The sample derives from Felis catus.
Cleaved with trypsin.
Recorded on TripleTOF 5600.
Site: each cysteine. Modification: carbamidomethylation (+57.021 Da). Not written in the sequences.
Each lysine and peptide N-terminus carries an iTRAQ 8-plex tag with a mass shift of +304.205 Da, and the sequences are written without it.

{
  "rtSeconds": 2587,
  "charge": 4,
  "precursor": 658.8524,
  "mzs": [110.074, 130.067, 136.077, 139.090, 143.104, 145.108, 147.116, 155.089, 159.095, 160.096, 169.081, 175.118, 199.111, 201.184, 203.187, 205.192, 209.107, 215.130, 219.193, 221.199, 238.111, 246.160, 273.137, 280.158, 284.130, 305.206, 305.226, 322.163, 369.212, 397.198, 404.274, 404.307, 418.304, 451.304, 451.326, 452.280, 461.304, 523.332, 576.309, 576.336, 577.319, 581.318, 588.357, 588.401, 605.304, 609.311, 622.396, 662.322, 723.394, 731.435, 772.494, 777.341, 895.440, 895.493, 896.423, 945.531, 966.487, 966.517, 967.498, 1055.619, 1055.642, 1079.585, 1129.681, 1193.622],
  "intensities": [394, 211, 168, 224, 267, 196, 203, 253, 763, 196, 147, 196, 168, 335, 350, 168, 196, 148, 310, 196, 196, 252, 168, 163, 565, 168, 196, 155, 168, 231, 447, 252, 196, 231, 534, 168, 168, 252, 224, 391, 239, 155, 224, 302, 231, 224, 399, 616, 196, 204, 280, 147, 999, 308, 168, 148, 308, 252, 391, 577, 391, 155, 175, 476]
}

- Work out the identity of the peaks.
    110.074 H immonium
  404.274 b1
  451.326 y1
  461.304 b2
  576.336 b3
  605.304 internal PGEIAH
  723.394 b4
  772.494 y4
  895.440 b6
  966.487 b7
  1055.619 y7
  1079.585 b8
  1193.622 b9

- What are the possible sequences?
  VGDFGDAINWPTPGEIAHK, almost certain

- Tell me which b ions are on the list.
  b1, b2, b3, b4, b6, b7, b8 and b9.